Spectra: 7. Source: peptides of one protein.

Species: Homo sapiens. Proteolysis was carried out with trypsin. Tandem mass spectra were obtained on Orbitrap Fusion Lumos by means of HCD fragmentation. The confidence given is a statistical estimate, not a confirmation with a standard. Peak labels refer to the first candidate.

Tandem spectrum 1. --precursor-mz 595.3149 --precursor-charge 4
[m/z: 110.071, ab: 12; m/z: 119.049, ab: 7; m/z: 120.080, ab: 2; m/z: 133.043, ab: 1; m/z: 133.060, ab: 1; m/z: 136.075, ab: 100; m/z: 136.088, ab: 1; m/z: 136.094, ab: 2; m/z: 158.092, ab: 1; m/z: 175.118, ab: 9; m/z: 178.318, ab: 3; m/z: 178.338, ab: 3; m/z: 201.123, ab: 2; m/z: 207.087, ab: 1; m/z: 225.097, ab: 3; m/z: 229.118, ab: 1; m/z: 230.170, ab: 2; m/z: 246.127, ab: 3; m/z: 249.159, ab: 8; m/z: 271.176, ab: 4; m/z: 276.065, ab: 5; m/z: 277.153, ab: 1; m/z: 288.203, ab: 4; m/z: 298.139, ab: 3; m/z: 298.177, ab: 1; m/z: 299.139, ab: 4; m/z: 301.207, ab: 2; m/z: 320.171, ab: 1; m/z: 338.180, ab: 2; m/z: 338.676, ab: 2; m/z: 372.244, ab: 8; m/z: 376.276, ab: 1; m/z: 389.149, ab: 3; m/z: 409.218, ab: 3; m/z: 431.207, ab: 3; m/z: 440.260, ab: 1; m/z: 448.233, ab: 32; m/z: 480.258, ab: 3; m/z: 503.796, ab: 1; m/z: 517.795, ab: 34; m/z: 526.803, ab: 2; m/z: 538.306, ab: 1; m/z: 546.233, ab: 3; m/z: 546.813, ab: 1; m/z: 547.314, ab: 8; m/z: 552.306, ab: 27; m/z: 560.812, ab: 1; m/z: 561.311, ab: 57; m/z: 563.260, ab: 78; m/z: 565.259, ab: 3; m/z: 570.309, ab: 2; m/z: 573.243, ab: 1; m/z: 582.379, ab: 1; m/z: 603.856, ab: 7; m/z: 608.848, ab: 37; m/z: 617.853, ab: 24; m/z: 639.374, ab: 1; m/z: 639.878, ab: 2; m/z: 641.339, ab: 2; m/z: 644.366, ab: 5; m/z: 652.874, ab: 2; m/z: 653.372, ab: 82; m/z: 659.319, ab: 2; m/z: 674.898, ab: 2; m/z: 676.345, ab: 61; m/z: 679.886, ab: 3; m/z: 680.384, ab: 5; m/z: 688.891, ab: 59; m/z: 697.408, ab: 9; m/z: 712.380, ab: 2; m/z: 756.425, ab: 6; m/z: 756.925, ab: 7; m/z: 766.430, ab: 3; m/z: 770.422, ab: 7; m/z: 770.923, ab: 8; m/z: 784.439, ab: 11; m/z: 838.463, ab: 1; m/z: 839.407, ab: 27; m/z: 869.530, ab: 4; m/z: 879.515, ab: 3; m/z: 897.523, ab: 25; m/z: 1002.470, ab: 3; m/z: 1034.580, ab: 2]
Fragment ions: {"136.075": "immonium Y", "653.372": "b11^2", "563.260": "y4", "676.345": "y5", "688.891": "b12^2", "561.311": "b9^2", "608.848": "b10-H2O^2", "517.795": "b8^2", "448.233": "y3", "552.306": "b9-H2O^2", "839.407": "y6", "897.523": "b7", "617.853": "b10^2", "110.071": "immonium H", "784.439": "b6", "175.118": "y1", "697.408": "b5", "770.923": "b13^2 isotope", "249.159": "internal-YI-CO", "372.244": "b2", "770.422": "b13^2", "644.366": "b11-H2O^2", "680.384": "b12-H2O^2 isotope", "276.065": "internal-DC[Carbamidomethyl]", "869.530": "a7", "271.176": "y2-NH3", "288.203": "y2", "679.886": "b12-H2O^2", "546.233": "y4-NH3", "389.149": "internal-IDC[Carbamidomethyl]", "431.207": "y3-NH3", "879.515": "b7-H2O", "225.097": "internal-HS", "409.218": "internal-HSLA", "766.430": "b6-H2O", "1002.470": "y7", "230.170": "tag ion", "338.180": "internal-SIH", "301.207": "b1", "1034.580": "b8", "136.094": "y2-NH3^2", "659.319": "y5-NH3", "338.676": "y5^2", "201.123": "internal-SI", "133.043": "immonium C(cam)", "207.087": "internal-HS-H2O", "277.153": "internal-YI", "229.118": "internal-LD", "158.092": "y1-NH3", "582.379": "b4", "320.171": "internal-SIH-H2O"}
Leading candidate: [TMT6plex]-AAPLDSIHSLAAYYIDC[Carbamidomethyl]IR
Probability correct: 99%

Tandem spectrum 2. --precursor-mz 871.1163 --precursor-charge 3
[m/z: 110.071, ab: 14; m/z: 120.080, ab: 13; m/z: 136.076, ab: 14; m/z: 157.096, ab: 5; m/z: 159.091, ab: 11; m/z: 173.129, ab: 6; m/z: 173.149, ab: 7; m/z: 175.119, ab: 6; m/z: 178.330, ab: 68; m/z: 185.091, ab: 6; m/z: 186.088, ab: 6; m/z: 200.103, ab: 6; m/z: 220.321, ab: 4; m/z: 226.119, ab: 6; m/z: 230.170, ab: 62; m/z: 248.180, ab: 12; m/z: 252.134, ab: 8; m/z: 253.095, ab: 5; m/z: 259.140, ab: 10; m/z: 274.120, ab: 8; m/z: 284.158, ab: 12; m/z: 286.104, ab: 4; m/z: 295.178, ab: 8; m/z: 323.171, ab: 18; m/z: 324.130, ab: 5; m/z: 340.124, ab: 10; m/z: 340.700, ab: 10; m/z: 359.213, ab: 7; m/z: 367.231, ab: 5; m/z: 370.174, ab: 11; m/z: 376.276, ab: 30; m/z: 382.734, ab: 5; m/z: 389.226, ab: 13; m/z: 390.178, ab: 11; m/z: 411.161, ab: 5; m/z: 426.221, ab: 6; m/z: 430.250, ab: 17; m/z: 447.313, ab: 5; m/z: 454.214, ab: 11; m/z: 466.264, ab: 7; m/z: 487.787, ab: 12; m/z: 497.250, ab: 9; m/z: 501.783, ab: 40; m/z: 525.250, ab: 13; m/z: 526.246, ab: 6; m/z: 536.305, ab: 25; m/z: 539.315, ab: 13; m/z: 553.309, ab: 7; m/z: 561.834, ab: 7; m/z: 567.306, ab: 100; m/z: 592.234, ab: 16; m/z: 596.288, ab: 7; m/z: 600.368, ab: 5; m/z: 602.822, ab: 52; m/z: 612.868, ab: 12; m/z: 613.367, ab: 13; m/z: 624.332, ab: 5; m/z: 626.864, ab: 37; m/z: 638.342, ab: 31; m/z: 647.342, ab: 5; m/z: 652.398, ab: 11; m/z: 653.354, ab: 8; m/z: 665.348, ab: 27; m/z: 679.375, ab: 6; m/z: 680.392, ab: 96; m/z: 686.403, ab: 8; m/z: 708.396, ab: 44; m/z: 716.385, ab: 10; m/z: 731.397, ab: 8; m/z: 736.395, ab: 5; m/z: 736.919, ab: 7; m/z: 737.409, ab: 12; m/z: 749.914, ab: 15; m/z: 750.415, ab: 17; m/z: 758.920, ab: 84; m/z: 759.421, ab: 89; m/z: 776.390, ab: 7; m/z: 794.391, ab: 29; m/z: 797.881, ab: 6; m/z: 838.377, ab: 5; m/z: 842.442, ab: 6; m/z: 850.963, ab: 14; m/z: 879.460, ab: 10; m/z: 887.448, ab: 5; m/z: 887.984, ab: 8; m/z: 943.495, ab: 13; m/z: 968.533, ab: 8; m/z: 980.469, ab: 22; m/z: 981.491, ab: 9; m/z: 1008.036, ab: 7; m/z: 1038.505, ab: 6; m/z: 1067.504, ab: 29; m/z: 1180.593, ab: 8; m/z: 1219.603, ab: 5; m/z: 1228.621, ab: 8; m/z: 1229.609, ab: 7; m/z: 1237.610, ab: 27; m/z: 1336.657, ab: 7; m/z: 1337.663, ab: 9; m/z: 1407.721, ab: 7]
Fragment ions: {"567.306": "b3", "680.392": "b4", "230.170": "tag ion", "602.822": "b10^2", "501.783": "b8^2", "638.342": "b11^2", "376.276": "y1", "1067.504": "y6", "794.391": "y4", "1237.610": "y8", "665.348": "y3", "536.305": "y2", "980.469": "y5", "323.171": "internal-PPGA", "430.250": "b2", "110.071": "immonium H", "389.226": "b5^2", "525.250": "y6-H2O^2", "539.315": "a3", "284.158": "b3^2", "652.398": "a4", "454.214": "internal-PPGAM", "159.091": "immonium W", "716.385": "b13^2", "340.700": "b4^2", "1180.593": "y7", "252.134": "internal-PPG", "274.120": "internal-SW", "466.264": "b7^2", "1407.721": "y10", "776.390": "y4-H2O", "359.213": "b1", "226.119": "internal-PGA", "647.342": "y3-H2O", "1219.603": "y8-H2O", "157.096": "internal-VG"}
Leading candidate: [TMT6plex]-EAHLPPGAMAAVGLSWEEC[Carbamidomethyl]K[TMT6plex]
Probability correct: 99%

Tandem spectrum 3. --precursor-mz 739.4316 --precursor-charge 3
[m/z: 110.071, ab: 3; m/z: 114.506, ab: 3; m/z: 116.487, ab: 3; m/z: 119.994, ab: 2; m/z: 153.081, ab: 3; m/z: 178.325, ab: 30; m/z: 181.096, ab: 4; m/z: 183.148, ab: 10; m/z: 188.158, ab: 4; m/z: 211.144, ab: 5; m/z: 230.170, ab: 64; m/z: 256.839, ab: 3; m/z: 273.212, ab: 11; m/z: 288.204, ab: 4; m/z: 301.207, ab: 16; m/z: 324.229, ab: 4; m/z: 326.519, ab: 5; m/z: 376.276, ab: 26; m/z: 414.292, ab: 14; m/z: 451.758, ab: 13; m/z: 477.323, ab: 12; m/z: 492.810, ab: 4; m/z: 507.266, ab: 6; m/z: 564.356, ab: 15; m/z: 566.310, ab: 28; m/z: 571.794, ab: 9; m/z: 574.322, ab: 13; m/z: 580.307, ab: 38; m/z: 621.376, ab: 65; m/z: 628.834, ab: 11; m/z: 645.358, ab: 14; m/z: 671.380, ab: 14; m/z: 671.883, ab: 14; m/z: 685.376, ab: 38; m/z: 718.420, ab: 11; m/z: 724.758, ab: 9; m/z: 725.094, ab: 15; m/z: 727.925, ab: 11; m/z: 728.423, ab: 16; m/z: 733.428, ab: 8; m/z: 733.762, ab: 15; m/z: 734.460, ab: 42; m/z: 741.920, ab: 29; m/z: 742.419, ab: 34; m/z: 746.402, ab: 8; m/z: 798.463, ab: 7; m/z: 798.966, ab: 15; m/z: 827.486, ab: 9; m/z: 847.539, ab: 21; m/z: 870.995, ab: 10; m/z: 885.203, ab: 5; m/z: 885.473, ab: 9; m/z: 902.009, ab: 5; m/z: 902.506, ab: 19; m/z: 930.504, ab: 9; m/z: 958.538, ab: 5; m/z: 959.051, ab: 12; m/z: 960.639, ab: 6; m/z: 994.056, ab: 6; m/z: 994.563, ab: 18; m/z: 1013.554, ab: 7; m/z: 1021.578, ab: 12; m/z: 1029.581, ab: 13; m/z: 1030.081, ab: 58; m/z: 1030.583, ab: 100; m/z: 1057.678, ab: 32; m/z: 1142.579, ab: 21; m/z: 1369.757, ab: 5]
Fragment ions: {"621.376": "y4", "230.170": "tag ion", "734.460": "y5", "685.376": "b10^2", "580.307": "b8^2", "742.419": "b11^2 isotope", "1057.678": "y8", "741.920": "b11^2", "376.276": "y1", "847.539": "y6", "1142.579": "b8-NH3", "902.506": "b6", "301.207": "b1", "564.356": "y3", "733.762": "p-NH3^3", "414.292": "b2", "645.358": "b4", "451.758": "b6^2", "574.322": "b3", "477.323": "y2", "273.212": "a1", "628.834": "b9^2", "183.148": "internal-PL-CO", "571.794": "b8-NH3^2", "885.473": "b6-NH3", "733.428": "p-H2O^3", "746.402": "b5", "798.463": "b12^2", "960.639": "y7", "1369.757": "b10", "958.538": "y15^2", "902.009": "y14^2", "211.144": "internal-PL", "324.229": "internal-PLL"}
Leading candidate: [TMT6plex]-ALC[Carbamidomethyl]ATRQEPLLIGSTK[TMT6plex]
Probability correct: 99%

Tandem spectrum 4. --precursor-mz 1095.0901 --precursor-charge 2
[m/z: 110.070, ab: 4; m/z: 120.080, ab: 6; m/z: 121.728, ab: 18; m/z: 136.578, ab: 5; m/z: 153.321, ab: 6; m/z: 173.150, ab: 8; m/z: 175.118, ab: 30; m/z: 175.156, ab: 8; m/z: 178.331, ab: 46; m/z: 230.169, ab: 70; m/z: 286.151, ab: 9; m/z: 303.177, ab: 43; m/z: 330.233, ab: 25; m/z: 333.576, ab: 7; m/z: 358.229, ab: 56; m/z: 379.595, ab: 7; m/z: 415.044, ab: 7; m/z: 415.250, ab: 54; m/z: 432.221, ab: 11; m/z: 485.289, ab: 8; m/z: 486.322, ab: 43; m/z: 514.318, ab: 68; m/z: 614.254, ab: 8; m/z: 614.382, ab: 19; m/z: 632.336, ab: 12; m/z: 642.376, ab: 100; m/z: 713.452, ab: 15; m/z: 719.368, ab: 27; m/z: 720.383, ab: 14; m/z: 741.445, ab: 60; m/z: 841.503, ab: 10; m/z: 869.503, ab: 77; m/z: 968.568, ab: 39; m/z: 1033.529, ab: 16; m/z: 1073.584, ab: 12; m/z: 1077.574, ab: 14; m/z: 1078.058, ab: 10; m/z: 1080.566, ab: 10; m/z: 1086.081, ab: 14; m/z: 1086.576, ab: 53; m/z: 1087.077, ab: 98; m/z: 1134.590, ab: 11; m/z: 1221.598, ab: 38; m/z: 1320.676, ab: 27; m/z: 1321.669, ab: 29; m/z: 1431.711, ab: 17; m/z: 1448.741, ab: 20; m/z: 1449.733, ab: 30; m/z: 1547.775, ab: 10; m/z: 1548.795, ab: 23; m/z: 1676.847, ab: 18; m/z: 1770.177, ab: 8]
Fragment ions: {"642.376": "b4", "1087.077": "p-NH3^2 isotope", "869.503": "b6", "230.169": "tag ion", "514.318": "b3", "741.445": "b5", "358.229": "b1", "415.250": "b2", "1086.576": "p-NH3^2", "486.322": "a3", "303.177": "y3", "968.568": "b7", "1221.598": "y12", "1449.733": "y14 isotope", "175.118": "y1", "1321.669": "y13 isotope", "719.368": "y7", "1320.676": "y13", "330.233": "a1", "1448.741": "y14", "614.382": "a4", "1431.711": "y14-NH3", "1033.529": "y10", "713.452": "a5", "1086.081": "p-H2O^2", "632.336": "y6", "432.221": "y4", "841.503": "a6", "286.151": "y3-NH3"}
Leading candidate: [TMT6plex]-QGVQVQVSTSNISSLEGAR
Probability correct: 99%

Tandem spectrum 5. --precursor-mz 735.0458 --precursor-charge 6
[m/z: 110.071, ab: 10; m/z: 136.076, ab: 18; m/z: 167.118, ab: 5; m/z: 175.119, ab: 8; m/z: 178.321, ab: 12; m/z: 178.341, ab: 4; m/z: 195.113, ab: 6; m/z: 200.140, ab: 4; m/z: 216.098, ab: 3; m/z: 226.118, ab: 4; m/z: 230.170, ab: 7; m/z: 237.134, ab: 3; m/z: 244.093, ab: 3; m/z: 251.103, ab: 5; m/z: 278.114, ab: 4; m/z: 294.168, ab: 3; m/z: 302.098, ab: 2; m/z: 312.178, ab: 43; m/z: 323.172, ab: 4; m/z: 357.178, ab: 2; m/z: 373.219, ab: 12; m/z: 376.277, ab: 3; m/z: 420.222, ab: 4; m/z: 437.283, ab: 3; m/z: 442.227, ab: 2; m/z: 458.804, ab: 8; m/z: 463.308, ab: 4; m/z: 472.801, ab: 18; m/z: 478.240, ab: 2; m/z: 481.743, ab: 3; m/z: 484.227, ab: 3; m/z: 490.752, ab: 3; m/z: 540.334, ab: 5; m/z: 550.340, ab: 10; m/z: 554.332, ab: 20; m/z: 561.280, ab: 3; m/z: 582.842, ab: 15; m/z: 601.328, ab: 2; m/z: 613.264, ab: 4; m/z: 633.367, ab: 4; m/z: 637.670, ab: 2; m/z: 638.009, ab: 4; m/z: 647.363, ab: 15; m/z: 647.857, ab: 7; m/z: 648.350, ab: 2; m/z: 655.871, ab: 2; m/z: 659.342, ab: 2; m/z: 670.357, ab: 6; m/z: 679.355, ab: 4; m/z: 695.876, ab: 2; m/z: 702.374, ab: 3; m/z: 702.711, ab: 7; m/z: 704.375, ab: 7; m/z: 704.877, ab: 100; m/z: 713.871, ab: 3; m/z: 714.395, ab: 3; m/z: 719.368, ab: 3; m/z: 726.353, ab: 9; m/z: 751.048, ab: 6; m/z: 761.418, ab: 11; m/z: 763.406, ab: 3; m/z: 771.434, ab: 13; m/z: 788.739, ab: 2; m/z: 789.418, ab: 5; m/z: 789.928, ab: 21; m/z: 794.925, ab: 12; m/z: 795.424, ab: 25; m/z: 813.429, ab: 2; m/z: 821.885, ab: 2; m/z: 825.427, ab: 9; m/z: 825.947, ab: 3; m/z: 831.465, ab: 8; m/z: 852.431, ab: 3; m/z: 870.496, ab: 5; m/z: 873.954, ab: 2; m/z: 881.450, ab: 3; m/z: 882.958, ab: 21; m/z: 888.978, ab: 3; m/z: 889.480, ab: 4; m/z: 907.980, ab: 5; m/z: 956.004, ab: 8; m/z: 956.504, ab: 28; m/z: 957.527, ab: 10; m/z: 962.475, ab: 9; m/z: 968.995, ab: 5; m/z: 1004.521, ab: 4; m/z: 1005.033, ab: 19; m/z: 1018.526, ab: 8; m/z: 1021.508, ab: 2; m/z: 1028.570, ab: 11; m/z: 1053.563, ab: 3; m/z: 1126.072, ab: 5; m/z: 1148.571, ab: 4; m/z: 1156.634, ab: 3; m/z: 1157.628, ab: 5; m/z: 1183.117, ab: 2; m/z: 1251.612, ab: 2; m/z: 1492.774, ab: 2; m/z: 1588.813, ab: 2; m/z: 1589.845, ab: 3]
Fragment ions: {"704.877": "b10^2", "312.178": "y2", "882.958": "b14^2", "789.928": "b12^2", "554.332": "b7^2", "136.076": "immonium Y", "472.801": "b6^2", "582.842": "b8^2", "647.363": "b9^2", "761.418": "b11^2", "110.071": "immonium H", "726.353": "y6", "962.475": "y8", "825.427": "y7", "175.119": "y1", "1018.526": "y16^2", "831.465": "y13^2", "230.170": "tag ion", "751.048": "y18^3", "1126.072": "y18^2", "968.995": "y15^2", "679.355": "y16^3", "278.114": "internal-YN", "613.264": "y5", "889.480": "y14^2 isotope", "1148.571": "y10", "481.743": "y8^2", "216.098": "internal-SQ", "437.283": "b5^2", "484.227": "y4", "244.093": "internal-GAD", "294.168": "y2-H2O", "888.978": "y14^2", "237.134": "internal-VH", "357.178": "internal-DLGA", "873.954": "b14-H2O^2", "788.739": "y19^3", "695.876": "b10-H2O^2", "1021.508": "b16^2", "302.098": "internal-GED"}
Leading candidate: [TMT6plex]-AK[TMT6plex]TGGAYGEDLGADYNLSQVC[Carbamidomethyl]DGK[TMT6plex]VSVHVIEGDHR
Probability correct: 99%

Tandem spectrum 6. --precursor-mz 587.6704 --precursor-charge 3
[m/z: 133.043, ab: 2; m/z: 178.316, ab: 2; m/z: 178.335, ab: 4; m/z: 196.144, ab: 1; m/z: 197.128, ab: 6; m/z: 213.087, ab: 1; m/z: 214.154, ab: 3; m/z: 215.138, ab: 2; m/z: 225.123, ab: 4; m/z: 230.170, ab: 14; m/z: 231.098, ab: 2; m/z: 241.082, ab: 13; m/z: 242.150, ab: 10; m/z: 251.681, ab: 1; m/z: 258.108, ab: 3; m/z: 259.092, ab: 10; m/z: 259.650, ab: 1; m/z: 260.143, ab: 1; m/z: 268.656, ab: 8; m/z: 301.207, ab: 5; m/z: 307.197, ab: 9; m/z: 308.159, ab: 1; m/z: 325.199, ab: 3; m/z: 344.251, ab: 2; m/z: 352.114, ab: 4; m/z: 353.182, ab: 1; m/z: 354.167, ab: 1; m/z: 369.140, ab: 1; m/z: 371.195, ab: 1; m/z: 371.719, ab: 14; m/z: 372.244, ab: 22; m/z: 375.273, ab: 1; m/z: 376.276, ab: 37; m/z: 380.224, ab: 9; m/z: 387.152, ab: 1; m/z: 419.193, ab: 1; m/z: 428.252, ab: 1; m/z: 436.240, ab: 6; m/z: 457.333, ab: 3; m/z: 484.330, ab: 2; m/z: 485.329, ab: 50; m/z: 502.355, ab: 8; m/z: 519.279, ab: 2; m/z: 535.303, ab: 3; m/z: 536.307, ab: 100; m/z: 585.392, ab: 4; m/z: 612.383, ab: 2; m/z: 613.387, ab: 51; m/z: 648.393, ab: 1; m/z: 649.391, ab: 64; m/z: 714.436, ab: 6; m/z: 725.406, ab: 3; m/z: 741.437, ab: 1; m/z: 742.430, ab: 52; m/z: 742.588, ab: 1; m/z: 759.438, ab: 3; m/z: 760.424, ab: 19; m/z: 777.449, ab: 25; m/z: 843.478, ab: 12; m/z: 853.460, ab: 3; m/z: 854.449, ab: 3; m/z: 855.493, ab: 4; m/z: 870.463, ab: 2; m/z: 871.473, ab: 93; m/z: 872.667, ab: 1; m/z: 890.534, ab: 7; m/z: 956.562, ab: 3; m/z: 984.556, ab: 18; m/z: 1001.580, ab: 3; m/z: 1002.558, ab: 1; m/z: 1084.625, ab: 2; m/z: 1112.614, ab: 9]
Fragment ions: {"536.307": "y2", "871.473": "b6", "649.391": "y3", "742.430": "b5", "613.387": "b4", "485.329": "b3", "376.276": "y1", "777.449": "y4", "372.244": "b2", "760.424": "y4-NH3", "984.556": "b7", "230.170": "tag ion", "241.082": "internal-EE-H2O", "843.478": "a6", "259.092": "internal-EE", "242.150": "internal-LQ", "1112.614": "b8", "268.656": "y2^2", "890.534": "y5", "714.436": "a5", "301.207": "b1", "585.392": "a4", "759.438": "y4-H2O", "457.333": "a3", "325.199": "y3^2", "258.108": "internal-QE", "854.449": "b6-NH3", "214.154": "internal-LQ-CO", "725.406": "b5-NH3", "956.562": "a7", "853.460": "b6-H2O", "344.251": "a2", "133.043": "immonium C(cam)", "231.098": "internal-EE-CO", "519.279": "y2-NH3", "1084.625": "a8", "260.143": "y2-NH3^2", "371.195": "internal-LQE", "353.182": "internal-LQE-H2O", "369.140": "internal-QEE-H2O", "1002.558": "y6-NH3", "387.152": "internal-QEE"}
Leading candidate: [TMT6plex]-AALQEELQLC[Carbamidomethyl]K[TMT6plex]
Probability correct: 99%

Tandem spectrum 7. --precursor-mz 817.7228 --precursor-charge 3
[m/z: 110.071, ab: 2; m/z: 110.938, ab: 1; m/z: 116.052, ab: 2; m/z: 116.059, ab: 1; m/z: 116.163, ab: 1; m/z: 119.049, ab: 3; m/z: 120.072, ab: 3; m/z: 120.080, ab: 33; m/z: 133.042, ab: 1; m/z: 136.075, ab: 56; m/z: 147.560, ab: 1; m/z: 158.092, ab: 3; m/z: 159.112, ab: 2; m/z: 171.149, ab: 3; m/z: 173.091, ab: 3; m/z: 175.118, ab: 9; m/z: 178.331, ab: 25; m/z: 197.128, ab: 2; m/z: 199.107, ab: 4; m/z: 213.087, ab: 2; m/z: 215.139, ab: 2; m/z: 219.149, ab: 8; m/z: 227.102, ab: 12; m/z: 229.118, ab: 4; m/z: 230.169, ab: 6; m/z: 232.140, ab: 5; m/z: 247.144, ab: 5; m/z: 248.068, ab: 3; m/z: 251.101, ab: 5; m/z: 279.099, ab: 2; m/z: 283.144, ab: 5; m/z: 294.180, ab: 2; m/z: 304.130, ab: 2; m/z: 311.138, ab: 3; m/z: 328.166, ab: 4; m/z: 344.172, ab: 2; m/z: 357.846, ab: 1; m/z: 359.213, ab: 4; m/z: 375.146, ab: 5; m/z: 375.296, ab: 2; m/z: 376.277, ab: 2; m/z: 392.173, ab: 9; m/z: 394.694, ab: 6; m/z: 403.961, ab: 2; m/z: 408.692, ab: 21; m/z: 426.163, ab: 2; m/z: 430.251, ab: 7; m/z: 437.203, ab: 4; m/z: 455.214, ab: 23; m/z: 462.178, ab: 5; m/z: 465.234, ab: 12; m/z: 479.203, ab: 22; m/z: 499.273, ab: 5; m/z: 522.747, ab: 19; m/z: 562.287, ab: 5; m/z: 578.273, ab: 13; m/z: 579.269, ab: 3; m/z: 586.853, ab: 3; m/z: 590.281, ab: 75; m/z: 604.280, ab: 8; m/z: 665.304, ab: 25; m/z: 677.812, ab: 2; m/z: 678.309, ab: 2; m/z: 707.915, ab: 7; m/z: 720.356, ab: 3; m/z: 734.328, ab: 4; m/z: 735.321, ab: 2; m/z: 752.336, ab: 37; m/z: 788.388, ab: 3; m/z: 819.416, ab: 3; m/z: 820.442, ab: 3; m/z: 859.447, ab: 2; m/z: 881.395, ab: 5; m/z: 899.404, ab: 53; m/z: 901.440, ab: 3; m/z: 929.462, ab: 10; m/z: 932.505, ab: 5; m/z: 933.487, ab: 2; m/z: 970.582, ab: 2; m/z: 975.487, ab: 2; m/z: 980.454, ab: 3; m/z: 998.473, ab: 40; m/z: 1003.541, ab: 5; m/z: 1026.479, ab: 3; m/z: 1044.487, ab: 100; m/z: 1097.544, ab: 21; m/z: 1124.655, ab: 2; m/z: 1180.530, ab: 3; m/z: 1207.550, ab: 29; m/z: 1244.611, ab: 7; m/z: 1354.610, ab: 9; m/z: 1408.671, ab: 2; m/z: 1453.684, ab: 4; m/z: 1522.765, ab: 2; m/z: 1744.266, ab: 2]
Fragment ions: {"1044.487": "b7", "590.281": "b3", "136.075": "immonium Y", "899.404": "y8", "998.473": "y9", "752.336": "y7", "120.080": "immonium F", "1207.550": "b8", "665.304": "y6", "455.214": "internal-PELD", "479.203": "y4", "1097.544": "y10", "578.273": "y5", "227.102": "internal-PE", "929.462": "b6", "392.173": "y3", "1354.610": "b9", "175.118": "y1", "219.149": "internal-FV-CO", "1244.611": "y11", "430.251": "b2", "230.169": "tag ion", "251.101": "internal-DY-CO", "562.287": "a3", "375.146": "y3-NH3", "283.144": "internal-YF-CO", "232.140": "y2", "462.178": "y4-NH3", "881.395": "y8-H2O", "247.144": "internal-FV", "199.107": "internal-PE-CO", "229.118": "internal-LD", "359.213": "b1", "1453.684": "b10", "734.328": "y7-H2O", "158.092": "y1-NH3", "311.138": "internal-YF", "248.068": "internal-SC[Carbamidomethyl]", "1026.479": "b7-H2O", "980.454": "y9-H2O", "279.099": "internal-DY", "426.163": "internal-DYF", "133.042": "immonium C(cam)"}
Leading candidate: [TMT6plex]-EAC[Carbamidomethyl]PELDYFVVFSSVSC[Carbamidomethyl]GR
Probability correct: 99%

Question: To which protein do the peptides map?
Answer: Fatty acid synthase (FASN, P49327).